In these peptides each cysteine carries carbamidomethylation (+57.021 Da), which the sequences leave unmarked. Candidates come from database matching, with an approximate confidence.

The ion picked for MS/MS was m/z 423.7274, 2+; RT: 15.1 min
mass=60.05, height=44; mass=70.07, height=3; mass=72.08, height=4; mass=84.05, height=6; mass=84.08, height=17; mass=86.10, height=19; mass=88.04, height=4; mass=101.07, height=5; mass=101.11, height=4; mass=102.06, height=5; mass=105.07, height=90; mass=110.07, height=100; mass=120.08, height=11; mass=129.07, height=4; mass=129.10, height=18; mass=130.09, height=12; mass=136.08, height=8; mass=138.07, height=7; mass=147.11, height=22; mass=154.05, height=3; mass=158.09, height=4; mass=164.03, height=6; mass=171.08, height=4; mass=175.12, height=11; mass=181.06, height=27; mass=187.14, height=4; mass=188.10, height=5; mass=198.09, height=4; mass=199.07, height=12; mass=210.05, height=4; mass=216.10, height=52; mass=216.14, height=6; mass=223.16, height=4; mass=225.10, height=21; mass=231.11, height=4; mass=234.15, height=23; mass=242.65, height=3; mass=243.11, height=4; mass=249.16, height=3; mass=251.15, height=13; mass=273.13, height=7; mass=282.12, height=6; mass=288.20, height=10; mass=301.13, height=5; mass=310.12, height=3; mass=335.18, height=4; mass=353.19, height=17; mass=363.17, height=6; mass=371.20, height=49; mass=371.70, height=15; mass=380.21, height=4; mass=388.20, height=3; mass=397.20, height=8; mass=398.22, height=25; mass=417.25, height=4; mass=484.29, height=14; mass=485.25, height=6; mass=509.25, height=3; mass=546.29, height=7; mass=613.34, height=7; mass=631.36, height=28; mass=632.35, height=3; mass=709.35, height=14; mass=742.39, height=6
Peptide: SQFLHSK
ID confidence: 99%
Elemental formula: C38H59N11O11
Monoisotopic mass: 845.4396 Da
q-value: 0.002
Source protein: NADH dehydrogenase [ubiquinone] 1 alpha subcomplex subunit 9, mitochondrial (nduf-9, Q9N3H3)
Location: 191-197
Observed mass: 845.440 Da
What each peak is: a1 = 60.05, Q-NH3 immonium = 84.05, K-NH3 immonium = 84.08, L/I immonium = 86.10, Q immonium = 101.07, K immonium = 101.11, H immonium = 110.07, F immonium = 120.08, y1-H2O = 129.10, y1-NH3 = 130.09, y1 = 147.11, a2 = 188.10, b2-H2O = 198.09, b2-NH3 = 199.07, b2 = 216.10, y2-H2O = 216.14, internal-LH-CO = 223.16, internal-HS = 225.10, y2 = 234.15, y4^2 = 242.65, internal-LH = 251.15, y3-H2O = 353.19, b3 = 363.17, y3 = 371.20, y6-NH3^2 = 371.70, y6^2 = 380.21, internal-FLH = 398.22, y4 = 484.29, internal-FLHS = 485.25, y5-H2O = 613.34, y5 = 631.36, y6-NH3 = 742.39

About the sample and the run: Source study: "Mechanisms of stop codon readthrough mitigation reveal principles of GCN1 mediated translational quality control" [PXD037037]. The study's record names Caenorhabditis elegans and Homo sapiens. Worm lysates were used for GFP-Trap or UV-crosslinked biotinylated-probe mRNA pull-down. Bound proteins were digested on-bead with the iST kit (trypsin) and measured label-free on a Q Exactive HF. The protease here was trypsin. Instrument used: Q Exactive HF. Fragmentation used: HCD.